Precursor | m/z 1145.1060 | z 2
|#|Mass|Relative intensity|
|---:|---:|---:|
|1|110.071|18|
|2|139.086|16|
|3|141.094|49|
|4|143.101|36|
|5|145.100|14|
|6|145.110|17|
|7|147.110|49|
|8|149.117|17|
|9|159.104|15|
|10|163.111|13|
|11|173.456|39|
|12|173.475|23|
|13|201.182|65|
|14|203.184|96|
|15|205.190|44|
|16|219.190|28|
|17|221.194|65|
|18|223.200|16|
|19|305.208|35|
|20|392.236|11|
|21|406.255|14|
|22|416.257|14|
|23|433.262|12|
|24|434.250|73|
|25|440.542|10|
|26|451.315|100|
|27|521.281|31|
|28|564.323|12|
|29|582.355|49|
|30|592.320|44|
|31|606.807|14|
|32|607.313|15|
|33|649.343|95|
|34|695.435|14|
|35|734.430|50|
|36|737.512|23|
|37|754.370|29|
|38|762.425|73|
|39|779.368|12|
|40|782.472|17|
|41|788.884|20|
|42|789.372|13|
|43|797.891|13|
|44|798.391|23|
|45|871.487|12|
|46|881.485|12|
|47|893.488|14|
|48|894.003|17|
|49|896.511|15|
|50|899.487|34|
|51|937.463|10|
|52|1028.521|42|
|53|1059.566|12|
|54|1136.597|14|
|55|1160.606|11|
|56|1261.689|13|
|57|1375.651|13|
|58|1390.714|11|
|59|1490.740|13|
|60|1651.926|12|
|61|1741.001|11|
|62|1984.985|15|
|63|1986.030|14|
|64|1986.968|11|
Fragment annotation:
y1: 451.315
y2: 582.355
y3: 695.435
y4: 782.472
y5: 896.511
y6: 1059.566
y7: 1160.606
y8: 1261.689
y9: 1390.714
b1: 434.250
b2: 521.281
b3: 592.320
b4: 649.343
b5: 762.425
b6: 899.487
b7: 1028.521
b11++: 754.370
b12++: 797.891
b6-H2O: 881.485
b9-H2O++: 606.807
b10-H2O: 1375.651
b12-H2O++: 788.884
b12-NH3++: 789.372
a1: 406.255
a3: 564.323
a5: 734.430
a6: 871.487
precursor-NH3++: 1136.597
immonium H: 110.071
whole tag: 305.208
b9-H2O++ M+1: 607.313
b12++ M+1: 798.391
Candidates, best first:
  (+304.21)-ESAGIHETTYNSIMK(+304.21) - 99%
PTMs: an iTRAQ 8-plex tag on the N-terminus and an iTRAQ 8-plex tag on K15
Elemental formula: C85[13C]14H161N25[15N]2O32S
Precursor mass error: +1.9 ppm
Intensity explained: 54%
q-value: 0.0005
Measured neutral mass: 2288.197 Da
Termini: one end was not made by the enzyme
Residues the ladder does not order: none

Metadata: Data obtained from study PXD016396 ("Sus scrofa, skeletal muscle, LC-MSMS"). Taxonomy: Sus scrofa domesticus. Sample conditions: run type: fraction series; strain: Duroc x Landrace x Large White crossbred; material: longissimus dorsi skeletal muscle; multiplexed diets: control (1.31% lysine), lysine deficiency (0.83% lysine), lysine rescue, pooled reference; fraction: 12. Protein digestion was performed with trypsin. Tandem mass spectra were obtained on Orbitrap Fusion by means of HCD fragmentation.